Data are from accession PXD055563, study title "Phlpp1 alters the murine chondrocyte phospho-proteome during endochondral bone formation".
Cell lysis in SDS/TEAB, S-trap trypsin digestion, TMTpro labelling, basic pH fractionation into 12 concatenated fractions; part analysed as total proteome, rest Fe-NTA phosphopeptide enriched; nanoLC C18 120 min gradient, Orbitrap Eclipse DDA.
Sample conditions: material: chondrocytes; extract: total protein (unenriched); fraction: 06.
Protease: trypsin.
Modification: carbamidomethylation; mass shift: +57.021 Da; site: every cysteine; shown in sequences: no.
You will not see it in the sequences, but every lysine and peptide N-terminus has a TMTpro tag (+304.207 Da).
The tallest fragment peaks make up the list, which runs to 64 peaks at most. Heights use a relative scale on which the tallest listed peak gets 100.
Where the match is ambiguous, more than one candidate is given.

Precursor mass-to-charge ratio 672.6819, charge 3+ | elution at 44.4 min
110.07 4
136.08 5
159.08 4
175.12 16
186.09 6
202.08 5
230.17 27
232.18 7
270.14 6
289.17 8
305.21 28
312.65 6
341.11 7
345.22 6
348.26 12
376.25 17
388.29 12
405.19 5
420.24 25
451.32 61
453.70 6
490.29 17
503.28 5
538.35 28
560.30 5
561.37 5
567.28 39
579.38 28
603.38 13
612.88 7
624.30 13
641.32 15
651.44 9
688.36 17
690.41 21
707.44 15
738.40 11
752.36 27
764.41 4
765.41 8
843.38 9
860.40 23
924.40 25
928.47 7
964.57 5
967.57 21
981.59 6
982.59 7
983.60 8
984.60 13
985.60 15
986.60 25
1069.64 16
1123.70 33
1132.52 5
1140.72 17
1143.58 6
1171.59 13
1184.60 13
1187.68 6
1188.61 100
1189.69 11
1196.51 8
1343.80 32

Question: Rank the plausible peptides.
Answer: DM(+15.99)GQGDASNLQQK
Confidence: 99%

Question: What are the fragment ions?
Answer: 451.32 y1, 567.28 b2, 305.21 tag ion, 579.38 y2, 752.36 b4, 420.24 b1, 924.40 b6, 860.40 b6-CH4SO, 690.41 y3-NH3, 688.36 y10-NH3^2+, 707.44 y3, 624.30 b3, 1196.51 b9, 503.28 b2-CH4SO, 1132.52 b9-CH4SO, 560.30 b3-CH4SO, 561.37 y2-H2O